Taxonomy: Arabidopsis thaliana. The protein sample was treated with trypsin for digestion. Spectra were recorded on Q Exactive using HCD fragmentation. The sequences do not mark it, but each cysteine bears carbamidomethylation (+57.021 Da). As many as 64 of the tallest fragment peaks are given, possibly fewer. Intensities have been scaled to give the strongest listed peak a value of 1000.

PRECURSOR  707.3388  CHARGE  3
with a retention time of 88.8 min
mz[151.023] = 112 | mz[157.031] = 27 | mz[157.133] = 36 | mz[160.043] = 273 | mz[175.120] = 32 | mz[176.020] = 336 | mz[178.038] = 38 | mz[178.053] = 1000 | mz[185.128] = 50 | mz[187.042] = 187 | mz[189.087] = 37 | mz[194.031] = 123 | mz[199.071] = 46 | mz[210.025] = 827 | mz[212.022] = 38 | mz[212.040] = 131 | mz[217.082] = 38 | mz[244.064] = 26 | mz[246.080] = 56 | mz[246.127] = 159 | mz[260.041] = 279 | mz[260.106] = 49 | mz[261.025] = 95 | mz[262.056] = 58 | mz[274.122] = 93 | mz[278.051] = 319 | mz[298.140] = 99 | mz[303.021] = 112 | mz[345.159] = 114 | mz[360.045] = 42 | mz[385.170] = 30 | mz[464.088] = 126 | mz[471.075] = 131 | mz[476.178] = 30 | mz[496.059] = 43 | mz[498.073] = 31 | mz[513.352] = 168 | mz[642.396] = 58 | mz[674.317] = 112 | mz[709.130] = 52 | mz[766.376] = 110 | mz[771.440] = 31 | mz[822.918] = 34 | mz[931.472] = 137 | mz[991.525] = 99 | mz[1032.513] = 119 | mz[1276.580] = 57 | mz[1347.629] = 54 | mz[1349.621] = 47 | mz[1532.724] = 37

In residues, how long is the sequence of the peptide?
18 residues in total.

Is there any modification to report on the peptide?
No.

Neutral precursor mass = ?
Computed: 2118.995 Da. Method: (m/z − 1.00728) × 3.

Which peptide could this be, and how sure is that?
DTVCIALADETCEEPKIR (confidence 99%)

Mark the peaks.
| m/z | ion |
|---|---|
| 175.120 | y1+ |
| 189.087 | a2+ |
| 199.071 | b2-H2O+ |
| 217.082 | b2+ |
| 298.140 | b3-H2O+ |
| 476.178 | b4+ |
| 513.352 | y4+ |
| 642.396 | y5+ |
| 674.317 | y11++ |
| 766.376 | y13++ |
| 771.440 | y6+ |
| 822.918 | y14++ |
| 931.472 | y7+ |
| 1032.513 | y8+ |
| 1276.580 | y10+ |
| 1347.629 | y11+ |

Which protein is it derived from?
Cell division control protein 48 homolog A (CDC48A, P54609), residues 70 to 87; it is shared, with other genes numbering 6.

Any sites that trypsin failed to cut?
Yes, 1; the enzyme did not cut after K16.

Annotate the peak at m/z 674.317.
m/z 674.317 = y11++; the last 11 residues (ADETCEEPKIR), charge 2+.